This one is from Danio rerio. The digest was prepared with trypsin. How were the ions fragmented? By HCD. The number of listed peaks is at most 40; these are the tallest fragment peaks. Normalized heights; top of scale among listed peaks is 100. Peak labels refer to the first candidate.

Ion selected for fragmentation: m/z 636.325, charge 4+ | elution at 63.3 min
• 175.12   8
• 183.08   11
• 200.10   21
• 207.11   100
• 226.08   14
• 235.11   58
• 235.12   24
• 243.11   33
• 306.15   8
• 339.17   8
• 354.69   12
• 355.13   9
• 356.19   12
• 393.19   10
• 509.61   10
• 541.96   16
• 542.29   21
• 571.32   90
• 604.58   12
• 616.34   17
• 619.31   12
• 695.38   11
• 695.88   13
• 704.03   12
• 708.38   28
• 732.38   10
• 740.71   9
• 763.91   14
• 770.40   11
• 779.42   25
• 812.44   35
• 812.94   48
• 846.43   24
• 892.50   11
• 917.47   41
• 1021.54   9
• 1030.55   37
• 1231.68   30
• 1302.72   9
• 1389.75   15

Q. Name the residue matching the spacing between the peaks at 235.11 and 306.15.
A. The spacing comes out at 71.04. That corresponds to alanine (A), residue mass 71.04.

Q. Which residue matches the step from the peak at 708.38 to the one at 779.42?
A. The residue mass of alanine (A) is 71.04, which matches the gap of 71.04.

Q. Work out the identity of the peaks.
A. 175.12 -> y1, 200.10 -> internal AQ, 207.11 -> a2, 235.11 -> b2, 235.12 -> internal PH, 306.15 -> b3, 354.69 -> y6^2+, 393.19 -> internal PHSA, 509.61 -> y14^3+, 541.96 -> y15^3+, 542.29 -> y15^3+ M+1, 571.32 -> y5, 616.34 -> y11^2+, 695.38 -> y13^2+, 695.88 -> y13^2+ M+1, 708.38 -> y6, 763.91 -> y14^2+, 779.42 -> y7, 812.44 -> y15^2+, 812.94 -> y15^2+ M+1, 892.50 -> y8, 1021.54 -> y9, 1231.68 -> y11, 1302.72 -> y12, 1389.75 -> y13

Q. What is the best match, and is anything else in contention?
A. YAAQENLEPHSAPLEIAHPEIGR
Confidence in the match: 0.99
Could also be: -

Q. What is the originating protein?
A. F-box only protein 21 (fbxo21, A0A8N7T7V0), residues 555 to 577.

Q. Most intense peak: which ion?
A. Ion a2 is the peak at m/z 207.11: the first 2 residues (YA), charge 1+, minus CO.